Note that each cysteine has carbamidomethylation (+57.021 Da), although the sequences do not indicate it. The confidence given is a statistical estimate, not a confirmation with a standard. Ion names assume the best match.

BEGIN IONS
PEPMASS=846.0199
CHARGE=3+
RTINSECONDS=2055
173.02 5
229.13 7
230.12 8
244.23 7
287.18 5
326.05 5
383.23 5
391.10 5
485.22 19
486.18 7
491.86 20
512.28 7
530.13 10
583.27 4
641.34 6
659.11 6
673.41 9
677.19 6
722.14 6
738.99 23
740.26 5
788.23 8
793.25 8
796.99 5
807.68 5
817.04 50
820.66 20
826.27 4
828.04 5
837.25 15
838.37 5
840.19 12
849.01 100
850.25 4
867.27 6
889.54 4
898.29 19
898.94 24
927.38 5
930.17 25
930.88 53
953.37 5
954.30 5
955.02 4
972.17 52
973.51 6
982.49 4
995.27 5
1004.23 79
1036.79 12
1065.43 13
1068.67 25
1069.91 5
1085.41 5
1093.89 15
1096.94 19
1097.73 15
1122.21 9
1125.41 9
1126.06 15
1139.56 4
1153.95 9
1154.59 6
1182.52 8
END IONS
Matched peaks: 173.02 b2; 230.12 b3; 287.18 b4; 326.05 b5-H2O; 491.86 y8(2+); 530.13 b7; 659.11 b8-H2O; 673.41 y11(2+); 677.19 b8; 738.99 y12(2+); 788.23 b22(3+); 820.66 y13(2+); 826.27 y7; 849.01 y14(2+); 930.88 y15(2+); 982.49 y8; 1004.23 y16(2+) or b19(2+); 1068.67 y17(2+); 1096.94 y18(2+); 1125.41 y19(2+); 1153.95 y20(2+); 1182.52 y21(2+)
Matches:
1. DGGGGGEFYGYMTM(ox)DRPLSHCGR - likely, 75%
2. DGGGGGEFYGYM(ox)TMDRPLSHCGR - unlikely, 20%
Same sequence; the site is what is uncertain.
From protein: Insulin receptor substrate 2 (IRS2, Q9Y4H2)

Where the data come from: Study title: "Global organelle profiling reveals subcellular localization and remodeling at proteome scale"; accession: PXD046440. The study's record names Homo sapiens and Human coronavirus OC43. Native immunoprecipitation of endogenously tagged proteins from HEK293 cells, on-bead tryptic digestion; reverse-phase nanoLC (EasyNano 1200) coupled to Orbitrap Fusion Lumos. The sample: strain: HEK293; material: cells. Digest: trypsin. The measurements used Orbitrap Fusion Lumos as the mass spectrometer and HCD for fragmentation. MS2 resolution: low (0.5 m/z tolerance).